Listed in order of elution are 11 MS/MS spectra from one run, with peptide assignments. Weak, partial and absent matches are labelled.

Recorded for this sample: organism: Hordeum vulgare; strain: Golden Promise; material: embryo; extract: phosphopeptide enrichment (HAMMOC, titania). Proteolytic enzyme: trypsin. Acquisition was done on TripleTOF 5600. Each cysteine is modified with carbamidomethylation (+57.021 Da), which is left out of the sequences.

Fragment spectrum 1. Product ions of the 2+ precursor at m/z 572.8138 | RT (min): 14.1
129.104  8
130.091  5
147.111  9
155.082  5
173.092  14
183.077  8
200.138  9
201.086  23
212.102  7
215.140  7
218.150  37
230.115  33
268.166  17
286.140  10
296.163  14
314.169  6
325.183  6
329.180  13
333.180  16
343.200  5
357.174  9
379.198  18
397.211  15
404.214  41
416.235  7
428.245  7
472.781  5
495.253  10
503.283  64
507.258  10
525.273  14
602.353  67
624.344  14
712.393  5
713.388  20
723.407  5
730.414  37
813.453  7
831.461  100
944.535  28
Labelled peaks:
  147.111 y1 +K
  218.150 y2 +A
  333.180 y3 +D
  404.214 y4 +A
  503.283 y5 +V
  602.353 y6 +V
  730.414 y7 +Q
  831.461 y8 +T
  416.235 y8²⁺
  944.535 y9 +I
  472.781 y9²⁺
  201.086 b2 +EA
  314.169 b3 +I
  129.104 y1-H2O
  200.138 y2-H2O
  712.393 y7-H2O
  713.388 y7-NH3
  813.453 y8-H2O
  183.077 b2-H2O
  296.163 b3-H2O
  397.211 b4-H2O
  525.273 b5-H2O
  624.344 b6-H2O
  723.407 b7-H2O
  173.092 a2
  212.102 internal TQ-H2O
  215.140 internal IT
  230.115 internal TQ
  286.140 internal VAD
  329.180 internal TQV
  343.200 internal ITQ
Sequence: EAITQVVADAK, near certain
Mass error: -0.4 ppm
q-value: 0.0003

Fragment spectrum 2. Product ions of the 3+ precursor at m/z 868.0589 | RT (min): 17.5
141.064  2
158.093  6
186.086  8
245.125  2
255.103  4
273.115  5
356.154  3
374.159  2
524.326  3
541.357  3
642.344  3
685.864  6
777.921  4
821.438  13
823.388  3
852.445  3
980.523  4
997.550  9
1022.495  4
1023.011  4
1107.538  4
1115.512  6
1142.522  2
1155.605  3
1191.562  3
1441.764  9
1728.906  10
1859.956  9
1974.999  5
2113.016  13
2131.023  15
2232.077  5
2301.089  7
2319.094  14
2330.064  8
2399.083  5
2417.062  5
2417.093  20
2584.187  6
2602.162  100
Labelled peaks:
  541.357 y4
  997.550 y9
  1155.605 y11 +GT
  642.344 y12²⁺ +Q
  685.864 y13²⁺ +S
  1441.764 y14 +A
  777.921 y15²⁺ +L
  821.438 y16²⁺ +S
  1728.906 y17 +S
  1859.956 y18 +M
  1974.999 y19 +D
  2330.064 y22 +TSS[+79.9663]
  2417.062 y23 +S
  186.086 b2 +NA
  273.115 b3 +S
  524.326 y4-NH3
  980.523 y9-NH3
  1022.495 y20-H3PO4²⁺
  2131.023 y21-H3PO4
  2232.077 y22-H3PO4
  2319.094 y23-H3PO4
  2399.083 y23-H2O
  356.154 b4-H2O
  158.093 a2
  245.125 a3
  2602.162 prec
Sequence: NASTSS[+79.9663]DMSSLASQGTPSNSAPLRR, very likely or NASTSSDMS[+79.9663]SLASQGTPSNSAPLRR, long shot or NASTS[+79.9663]SDMSSLASQGTPSNSAPLRR, long shot
The site of the modification is ambiguous.
Mass error: +2.2 ppm

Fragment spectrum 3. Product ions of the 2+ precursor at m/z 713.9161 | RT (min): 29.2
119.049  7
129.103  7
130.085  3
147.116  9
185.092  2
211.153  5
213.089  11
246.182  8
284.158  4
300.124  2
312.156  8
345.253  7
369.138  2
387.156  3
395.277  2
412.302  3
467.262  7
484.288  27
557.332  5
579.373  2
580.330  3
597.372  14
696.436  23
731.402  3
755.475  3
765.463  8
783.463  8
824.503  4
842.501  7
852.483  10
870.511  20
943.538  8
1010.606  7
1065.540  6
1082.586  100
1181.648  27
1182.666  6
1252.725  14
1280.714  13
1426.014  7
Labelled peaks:
  246.182 y2 +VK
  345.253 y3 +V
  557.332 y5 +PD
  731.402 y7 +SS
  943.538 y9 +LV
  484.288 b4
  597.372 b5 +L
  696.436 b6 +V
  783.463 b7 +S
  870.511 b8 +S
  1082.586 b10 +PD
  1181.648 b11 +V
  1280.714 b12 +V
  129.103 y1-H2O
  130.085 y1-NH3
  1252.725 y12-H2O
  467.262 b4-NH3
  765.463 b7-H2O
  852.483 b8-H2O
  1065.540 b10-NH3
  755.475 a7
  185.092 internal SP
  213.089 internal PD
  312.156 internal PDV
Sequence: RVIDLVSSPDVVK, near certain
Mass error: -1.0 ppm
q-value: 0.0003

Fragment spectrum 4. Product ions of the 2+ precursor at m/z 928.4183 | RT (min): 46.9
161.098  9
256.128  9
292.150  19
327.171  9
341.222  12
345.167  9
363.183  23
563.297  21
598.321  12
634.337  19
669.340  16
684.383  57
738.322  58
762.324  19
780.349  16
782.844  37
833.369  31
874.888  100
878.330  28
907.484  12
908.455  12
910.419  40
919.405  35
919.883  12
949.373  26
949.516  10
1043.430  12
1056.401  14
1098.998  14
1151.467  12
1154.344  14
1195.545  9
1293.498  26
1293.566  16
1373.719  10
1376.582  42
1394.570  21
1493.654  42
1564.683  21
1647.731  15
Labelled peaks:
  292.150 y3 +TTA
  363.183 y4 +A
  563.297 y6 +TV
  634.337 y7 +A
  907.484 y10 +TTA
  878.330 b9
  949.373 b10 +A
  1151.467 b12 +TT
  1394.570 b15 +AAT
  1493.654 b16 +V
  1564.683 b17 +A
  780.349 b9-H3PO4
  1195.545 b14-H3PO4
  1376.582 b15-H2O
  1647.731 b18-H2O
  919.405 prec-H2O²⁺
Sequence: EIGGDS[+79.9663]PAAATTAATVATTA, very likely
Mass error: -1.5 ppm
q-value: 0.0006

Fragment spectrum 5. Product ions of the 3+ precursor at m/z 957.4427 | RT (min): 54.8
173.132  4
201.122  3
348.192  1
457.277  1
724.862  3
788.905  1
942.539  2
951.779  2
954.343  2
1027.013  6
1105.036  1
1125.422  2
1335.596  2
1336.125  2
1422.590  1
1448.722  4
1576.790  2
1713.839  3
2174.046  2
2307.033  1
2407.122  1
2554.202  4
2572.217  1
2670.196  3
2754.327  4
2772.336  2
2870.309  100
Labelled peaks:
  457.277 y5
  942.539 y9
  1448.722 y13
  724.862 y13²⁺
  1576.790 y15 +GA
  788.905 y15²⁺
  1713.839 y16 +H
  1027.013 y19²⁺ +PEL
  2307.033 y21 +SS[+79.9663]
  2670.196 y24 +FSE
  1335.596 y24²⁺
  201.122 b2 +TV
  348.192 b3 +F
  1422.590 b13
  1105.036 y21-H3PO4²⁺
  2572.217 y24-H3PO4
  173.132 a2
  951.779 prec-NH3³⁺
  2870.309 prec
Sequence: TVFSESS[+79.9663]PELHGAPMYDSERIPAAAK, likely or TVFSES[+79.9663]SPELHGAPMYDSERIPAAAK, long shot
The site of the modification is ambiguous.

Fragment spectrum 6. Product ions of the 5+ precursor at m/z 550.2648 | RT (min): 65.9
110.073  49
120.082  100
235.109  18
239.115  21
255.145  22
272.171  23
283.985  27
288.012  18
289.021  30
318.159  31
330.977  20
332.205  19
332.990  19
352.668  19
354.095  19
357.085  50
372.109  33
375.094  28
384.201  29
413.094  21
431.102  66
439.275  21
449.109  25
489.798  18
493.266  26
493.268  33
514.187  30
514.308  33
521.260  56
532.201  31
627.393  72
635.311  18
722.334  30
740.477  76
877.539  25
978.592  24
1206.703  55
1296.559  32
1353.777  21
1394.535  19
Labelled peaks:
  272.171 y2 +PR
  514.308 y4 +NK
  627.393 y5 +L
  740.477 y6 +L
  877.539 y7 +H
  439.275 y7²⁺
  978.592 y8 +T
  489.798 y8²⁺
  1206.703 y10 +DL
  1353.777 y11 +F
  1394.535 b13
  255.145 y2-NH3
  384.201 b4-H3PO4
  521.260 b5-H3PO4
  635.311 b6-H3PO4
  318.159 b6-H3PO4²⁺
  722.334 b7-H3PO4
  1296.559 b13-H3PO4
  239.115 internal TH
  110.073 immonium H
  120.082 immonium F
Sequence: RSAS[+79.9663]HNSLSGSDDFDLTHLLNKPR, toss-up or RS[+79.9663]ASHNSLSGSDDFDLTHLLNKPR, toss-up
The site of the modification is ambiguous.

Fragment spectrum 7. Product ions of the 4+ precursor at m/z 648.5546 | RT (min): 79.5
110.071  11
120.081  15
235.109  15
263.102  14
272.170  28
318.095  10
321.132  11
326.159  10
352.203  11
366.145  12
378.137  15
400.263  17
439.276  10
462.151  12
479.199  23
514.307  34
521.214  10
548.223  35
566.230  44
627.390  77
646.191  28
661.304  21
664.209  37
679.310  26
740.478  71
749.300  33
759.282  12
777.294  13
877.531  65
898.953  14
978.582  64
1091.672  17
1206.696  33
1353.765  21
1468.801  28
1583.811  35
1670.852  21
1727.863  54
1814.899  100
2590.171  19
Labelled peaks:
  272.170 y2 +PR
  400.263 y3 +K
  514.307 y4 +N
  627.390 y5 +L
  740.478 y6 +L
  877.531 y7 +H
  439.276 y7²⁺
  978.582 y8 +T
  1091.672 y9 +L
  1206.696 y10 +D
  1353.765 y11 +F
  1468.801 y12 +D
  1583.811 y13 +D
  1670.852 y14 +S
  1727.863 y15 +G
  1814.899 y16 +S
  664.209 b6
  777.294 b7 +L
  898.953 y16-H2O²⁺
  479.199 b5-H3PO4
  566.230 b6-H3PO4
  646.191 b6-H2O
  679.310 b7-H3PO4
  759.282 b7-H2O
  749.300 a7
  235.109 internal DF-CO
  263.102 internal DF
  318.095 internal SDD
  110.071 immonium H
  120.081 immonium F
Sequence: SAS[+79.9663]HNSLSGSDDFDLTHLLNKPR, likely or S[+79.9663]ASHNSLSGSDDFDLTHLLNKPR, long shot
The site of the modification is ambiguous.

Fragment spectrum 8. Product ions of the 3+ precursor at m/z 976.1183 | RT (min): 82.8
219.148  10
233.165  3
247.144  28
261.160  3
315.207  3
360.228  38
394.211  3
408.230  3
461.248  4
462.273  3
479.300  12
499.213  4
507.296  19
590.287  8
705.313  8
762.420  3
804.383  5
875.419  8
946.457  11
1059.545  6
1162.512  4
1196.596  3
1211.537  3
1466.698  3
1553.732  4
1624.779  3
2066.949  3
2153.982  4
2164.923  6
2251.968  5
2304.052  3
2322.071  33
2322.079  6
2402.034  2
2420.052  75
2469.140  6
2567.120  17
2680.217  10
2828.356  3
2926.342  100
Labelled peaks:
  461.248 y4
  590.287 y5 +E
  705.313 y6 +D
  804.383 y7 +V
  875.419 y8 +A
  946.457 y9 +A
  1059.545 y10 +L
  1196.596 y11 +H
  2164.923 y22
  2251.968 y23 +S
  2420.052 y25 +PA
  2680.217 y27 +LF
  247.144 b2 +VF
  360.228 b3 +L
  507.296 b4 +F
  762.420 b7 +PAS
  2567.120 b26
  1466.698 y15-H3PO4
  1553.732 y16-H3PO4
  1624.779 y17-H3PO4
  2066.949 y22-H3PO4
  2153.982 y23-H3PO4
  2322.071 y25-H3PO4
  2402.034 y25-H2O
  2469.140 b26-H3PO4
  219.148 a2
  479.300 a4
  2926.342 prec
  233.165 internal FL-CO
  261.160 internal FL
  408.230 internal FLF
  499.213 internal PASGAD
Sequence: VFLFPASGADQAASGS[+79.9663]GSHLAAVDETGQR, toss-up or VFLFPASGADQAASGSGS[+79.9663]HLAAVDETGQR, long shot or VFLFPASGADQAAS[+79.9663]GSGSHLAAVDETGQR, long shot
The site of the modification is ambiguous.

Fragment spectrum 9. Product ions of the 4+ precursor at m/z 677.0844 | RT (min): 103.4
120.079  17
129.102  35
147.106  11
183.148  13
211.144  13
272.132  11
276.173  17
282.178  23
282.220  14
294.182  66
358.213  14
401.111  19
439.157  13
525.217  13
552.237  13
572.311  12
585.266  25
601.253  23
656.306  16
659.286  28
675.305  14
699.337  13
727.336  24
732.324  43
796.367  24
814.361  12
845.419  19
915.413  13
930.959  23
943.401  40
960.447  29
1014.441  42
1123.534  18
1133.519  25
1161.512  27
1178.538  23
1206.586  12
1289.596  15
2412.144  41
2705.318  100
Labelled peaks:
  294.182 y2 +FK
  675.305 y5 +HED
  732.324 y6 +G
  845.419 y7 +I
  960.447 y8 +D
  1206.586 y10 +FV
  272.132 b2 +DR
  585.266 b5 +PSE
  656.306 b6 +A
  727.336 b7 +A
  814.361 b8 +S
  943.401 b9 +E
  1014.441 b10 +A
  1161.512 b11 +F
  1289.596 b12 +K
  930.959 b17²⁺
  2412.144 b22
  129.102 y1-H2O
  796.367 b8-H2O
  699.337 a7
  915.413 a9
  1133.519 a11
  2705.318 prec
  183.148 internal PL-CO
  211.144 internal PL
  358.213 internal PLF
  439.157 internal GHED
  572.311 internal PLFVD
  120.079 immonium F
Sequence: DRPSEAASEAFKPLFVDIGHEDFK, near certain
Mass error: -1.8 ppm
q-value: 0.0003

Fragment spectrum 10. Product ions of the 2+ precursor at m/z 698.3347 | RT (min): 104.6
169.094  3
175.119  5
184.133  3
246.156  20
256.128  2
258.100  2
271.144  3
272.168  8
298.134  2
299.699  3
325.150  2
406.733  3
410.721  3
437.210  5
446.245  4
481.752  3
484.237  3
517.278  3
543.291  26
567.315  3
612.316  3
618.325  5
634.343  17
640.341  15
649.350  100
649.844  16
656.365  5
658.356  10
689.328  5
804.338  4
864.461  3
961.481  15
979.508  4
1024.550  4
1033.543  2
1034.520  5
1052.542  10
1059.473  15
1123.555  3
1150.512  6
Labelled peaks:
  175.119 y1 +R
  246.156 y2 +A
  543.291 y5 +PAE
  656.365 y6 +I
  406.733 y7²⁺ +R
  1150.512 b10
  1052.542 b10-H3PO4
  1123.555 b11-H3PO4
  649.350 prec-H3PO4²⁺
  689.328 prec-H2O²⁺
Sequence: T[+79.9663]SSIDRIPAEAR, long shot or TSS[+79.9663]IDRIPAEAR, long shot or TS[+79.9663]SIDRIPAEAR, long shot
The site of the modification is ambiguous.

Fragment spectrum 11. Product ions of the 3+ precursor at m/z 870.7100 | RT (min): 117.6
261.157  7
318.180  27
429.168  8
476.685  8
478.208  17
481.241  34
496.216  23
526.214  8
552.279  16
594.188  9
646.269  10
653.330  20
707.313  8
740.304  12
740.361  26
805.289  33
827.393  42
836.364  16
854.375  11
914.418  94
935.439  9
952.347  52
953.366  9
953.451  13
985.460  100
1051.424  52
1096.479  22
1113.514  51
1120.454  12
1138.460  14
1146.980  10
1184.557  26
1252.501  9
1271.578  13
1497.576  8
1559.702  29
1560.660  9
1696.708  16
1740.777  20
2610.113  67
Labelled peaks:
  261.157 y2 +NK
  318.180 y3 +G
  481.241 y4 +Y
  552.279 y5 +A
  653.330 y6 +T
  740.361 y7 +S
  827.393 y8 +S
  914.418 y9 +S
  985.460 y10 +A
  1113.514 y11 +Q
  1184.557 y12 +A
  1271.578 y13 +S
  1559.702 y17
  594.188 b5
  805.289 b7 +PN
  952.347 b8 +F
  476.685 b8²⁺
  1051.424 b9 +V
  526.214 b9²⁺
  1138.460 b10 +S
  1252.501 b12 +GG
  1497.576 b15 +SSA
  1696.708 b17 +QA
  1146.980 b23²⁺
  1096.479 y11-NH3
  496.216 b5-H3PO4
  707.313 b7-H3PO4
  854.375 b8-H3PO4
  953.451 b9-H3PO4
  1120.454 b10-H2O
  740.304 b15-H2O²⁺
  2610.113 prec
Sequence: HSTST[+79.9663]PNFVSGGSSAQASSSTAYGNK, toss-up or HS[+79.9663]TSTPNFVSGGSSAQASSSTAYGNK, long shot or HSTS[+79.9663]TPNFVSGGSSAQASSSTAYGNK, long shot or HST[+79.9663]STPNFVSGGSSAQASSSTAYGNK, long shot
The site of the modification is ambiguous.